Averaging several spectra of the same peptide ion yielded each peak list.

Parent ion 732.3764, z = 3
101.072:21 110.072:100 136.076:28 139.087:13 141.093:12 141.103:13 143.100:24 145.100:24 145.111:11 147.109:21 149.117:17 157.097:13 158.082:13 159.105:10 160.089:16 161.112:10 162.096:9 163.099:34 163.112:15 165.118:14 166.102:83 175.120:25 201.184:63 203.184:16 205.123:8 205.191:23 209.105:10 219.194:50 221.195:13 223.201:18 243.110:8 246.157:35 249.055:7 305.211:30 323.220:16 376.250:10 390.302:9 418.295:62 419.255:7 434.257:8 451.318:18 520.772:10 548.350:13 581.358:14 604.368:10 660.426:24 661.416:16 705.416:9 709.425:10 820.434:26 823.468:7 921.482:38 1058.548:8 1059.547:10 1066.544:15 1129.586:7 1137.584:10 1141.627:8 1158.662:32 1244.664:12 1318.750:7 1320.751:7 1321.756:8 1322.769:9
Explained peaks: 110.072 is immonium H | 418.295 is b1 | 921.482 is y8 | 246.157 is y2 | 305.211 is intact tag | 136.076 is immonium Y | 820.434 is y7 | 175.120 is y1 | 101.072 is immonium Q | 1066.544 is b6 | 581.358 is b2 | 709.425 is b3 | 520.772 is y9-H2O^2 | 1059.547 is y9 isotope | 1137.584 is b7 | 390.302 is a1 | 1058.548 is y9 | 823.468 is b4 | 1129.586 is y10
Leading candidate: (itraq8)-LYQNQDAHTGLQFEAR
Assignment confidence: 0.99
PTMs: an iTRAQ 8-plex tag on the N-terminus; Calculated monoisotopic mass: 2194.1074 Da; Matched intensity: 37%; Bonds covered: 10 of 15; Protein match: HTH-type transcriptional regulator HdfR (hdfR, P0A8R9); Taxon: Escherichia coli

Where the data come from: Derived from Escherichia coli. The data were collected using HCD fragmentation.